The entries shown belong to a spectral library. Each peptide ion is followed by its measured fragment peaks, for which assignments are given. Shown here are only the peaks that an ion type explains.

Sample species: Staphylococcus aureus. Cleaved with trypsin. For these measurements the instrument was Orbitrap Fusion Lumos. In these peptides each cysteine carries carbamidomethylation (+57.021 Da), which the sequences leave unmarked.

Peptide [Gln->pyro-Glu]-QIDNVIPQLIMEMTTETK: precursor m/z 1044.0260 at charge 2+
225.122	4	b2
230.077	9	int DN
242.149	3	int QL
339.203	11	int IPQ
340.151	6	b3
426.199	9	a4
436.183	4	b4-H2O
452.288	6	int IPQL
454.194	25	b4
478.254	3	y4
525.267	15	a5
553.262	57	b5
710.342	10	y6
712.374	6	int PQLIME
839.383	5	y7
970.420	10	y8
1196.602	5	y10
1421.704	100	y12
1534.777	5	y13
Confidence: confident